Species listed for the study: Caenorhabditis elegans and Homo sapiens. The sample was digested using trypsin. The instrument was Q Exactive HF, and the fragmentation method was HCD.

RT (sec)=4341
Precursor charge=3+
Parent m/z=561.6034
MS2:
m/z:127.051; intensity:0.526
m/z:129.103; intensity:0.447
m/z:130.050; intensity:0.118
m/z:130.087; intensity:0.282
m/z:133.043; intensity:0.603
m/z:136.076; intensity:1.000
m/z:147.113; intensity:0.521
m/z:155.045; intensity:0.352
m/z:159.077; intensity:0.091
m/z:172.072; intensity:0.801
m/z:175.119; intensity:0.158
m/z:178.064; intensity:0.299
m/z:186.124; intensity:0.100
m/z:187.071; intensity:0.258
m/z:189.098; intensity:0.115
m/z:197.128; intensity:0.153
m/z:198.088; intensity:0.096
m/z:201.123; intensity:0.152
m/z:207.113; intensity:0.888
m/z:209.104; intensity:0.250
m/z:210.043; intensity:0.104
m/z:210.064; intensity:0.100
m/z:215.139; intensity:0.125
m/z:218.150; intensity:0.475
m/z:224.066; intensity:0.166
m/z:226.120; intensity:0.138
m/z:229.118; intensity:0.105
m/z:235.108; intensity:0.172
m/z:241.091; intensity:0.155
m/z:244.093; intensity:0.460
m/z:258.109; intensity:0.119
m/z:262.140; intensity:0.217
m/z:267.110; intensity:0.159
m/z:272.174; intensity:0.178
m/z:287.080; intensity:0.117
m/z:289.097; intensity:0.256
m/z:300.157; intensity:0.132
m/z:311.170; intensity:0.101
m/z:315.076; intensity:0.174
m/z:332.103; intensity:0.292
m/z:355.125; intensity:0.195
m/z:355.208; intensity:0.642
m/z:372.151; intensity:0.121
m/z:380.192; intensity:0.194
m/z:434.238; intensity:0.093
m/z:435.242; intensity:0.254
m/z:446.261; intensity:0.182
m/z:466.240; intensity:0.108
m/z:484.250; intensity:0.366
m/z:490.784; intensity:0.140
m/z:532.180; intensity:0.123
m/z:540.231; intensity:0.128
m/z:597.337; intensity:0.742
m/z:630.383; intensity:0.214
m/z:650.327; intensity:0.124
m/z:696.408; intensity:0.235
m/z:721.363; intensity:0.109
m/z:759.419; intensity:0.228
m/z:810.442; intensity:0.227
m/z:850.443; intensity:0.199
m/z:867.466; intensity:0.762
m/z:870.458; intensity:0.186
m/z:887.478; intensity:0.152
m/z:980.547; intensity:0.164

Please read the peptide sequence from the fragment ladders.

The precursor sits at m/z 561.6034 with charge 3+, so the neutral mass is 1681.788 Da.

The y ladder begins at 19.018 (water plus a proton) and is read from the C-terminus:
y1 147.113: +128.095 = K
y2 218.150: +71.037 = A
y3 355.208: +137.058 = H
y4 484.250: +129.042 = E
y5 597.337: +113.087 = L/I
y6 696.408: +99.071 = V
y7 810.442: +114.034 = N
y8 867.466: +57.024 = G
y9 980.547: +113.081 = L/I
Last y ion to MH+: 702.25 = a gap, left open

Starting from a proton (1.007), the b series reads from the N-terminus:
b2 172.072: +171.065 = possibly G + N
b3 332.103: +160.031 = C(+57.02)

Between the cleavages of b 332.103 and y 980.547, by the precursor mass: 371.15 = a gap, left open

That gives {171.065}C[Carbamidomethyl]{371.15}LGNVLEHAK; these steps do not settle the rest. L stands for leucine or isoleucine, which have the same mass.

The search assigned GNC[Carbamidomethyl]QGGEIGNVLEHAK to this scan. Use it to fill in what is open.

Gap 171.065 -> GN (171.064)
Gap 371.15 -> QGGE (371.144)
The whole peptide comes to 1681.784 Da, against 1681.788 measured.

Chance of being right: 99%
Labelled peaks: y1-H2O = 129.10; y1-NH3 = 130.09; imm(C(cam)) = 133.04; y1 = 147.11; b2-NH3 = 155.05; b2 = 172.07; y2-NH3 = 201.12; y2 = 218.15; GGE internal = 244.09; GEI internal = 300.16; b3-NH3 = 315.08; b3 = 332.10; y3 = 355.21; QGGE internal = 372.15; LEH internal = 380.19; y8++ = 434.24; y4-H2O = 466.24; y4 = 484.25; y9++ = 490.78; y5 = 597.34; y6 = 696.41; y7 = 810.44; y8-NH3 = 850.44; y8 = 867.47; y9 = 980.55
Probable co-eluting peptide: AYQEALDIAK, charge 2, m/z 561.30; its peaks: b2 = 235.11; y4 = 446.26; y6 = 630.38; y7 = 759.42; y8 = 887.48